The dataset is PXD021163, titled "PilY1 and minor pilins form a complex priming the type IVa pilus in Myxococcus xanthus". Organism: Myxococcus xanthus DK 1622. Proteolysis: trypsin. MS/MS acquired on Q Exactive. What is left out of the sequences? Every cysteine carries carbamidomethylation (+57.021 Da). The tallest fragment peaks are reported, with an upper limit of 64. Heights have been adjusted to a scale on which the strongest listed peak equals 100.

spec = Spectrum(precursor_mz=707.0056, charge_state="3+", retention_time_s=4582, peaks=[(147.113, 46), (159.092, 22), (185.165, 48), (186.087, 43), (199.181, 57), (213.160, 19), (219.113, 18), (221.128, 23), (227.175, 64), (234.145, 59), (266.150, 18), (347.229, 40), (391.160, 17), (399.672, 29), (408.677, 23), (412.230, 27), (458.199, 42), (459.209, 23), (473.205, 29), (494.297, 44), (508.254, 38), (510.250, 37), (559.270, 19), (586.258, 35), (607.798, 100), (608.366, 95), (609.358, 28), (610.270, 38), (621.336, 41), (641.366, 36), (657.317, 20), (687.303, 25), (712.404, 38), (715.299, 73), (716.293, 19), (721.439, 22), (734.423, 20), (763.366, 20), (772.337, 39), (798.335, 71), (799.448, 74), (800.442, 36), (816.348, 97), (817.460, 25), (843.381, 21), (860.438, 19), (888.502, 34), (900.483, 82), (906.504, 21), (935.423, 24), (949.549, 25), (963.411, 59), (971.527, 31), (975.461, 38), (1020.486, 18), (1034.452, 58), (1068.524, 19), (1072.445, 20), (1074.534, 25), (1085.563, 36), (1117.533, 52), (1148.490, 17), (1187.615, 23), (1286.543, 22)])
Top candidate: ARDDQETFANATSAFFLSK (0.99)
Modifications: none
Precursor mass error: -3.2 ppm
Bonds covered: 14 of 18
Taxon: Myxococcus xanthus
Measured neutral mass: 2117.995 Da
Fragment ions:
| m/z | ion |
|---|---|
| 147.11 | y1 |
| 186.09 | internal AN |
| 219.11 | internal FA |
| 234.15 | y2 |
| 347.23 | y3 |
| 399.67 | b7-18^2+ |
| 408.68 | b7^2+ |
| 458.20 | b4 |
| 473.21 | b8-18^2+ |
| 494.30 | y4 |
| 586.26 | b5 |
| 610.27 | b11^2+ |
| 641.37 | y5 |
| 687.30 | a6 |
| 712.40 | y6 |
| 715.30 | b6 |
| 798.34 | b7-18 |
| 816.35 | b7 |
| 900.48 | y8 |
| 935.42 | a8 |
| 963.41 | b8 |
| 971.53 | y9 |
| 1034.45 | b9 |
| 1085.56 | y10 |
| 1148.49 | b10 |
Probable co-eluting peptide: LLLVDDEENILK [z=2] - b2 227.18, y7 860.44, y8 975.46, y9 1074.53, y10 1187.62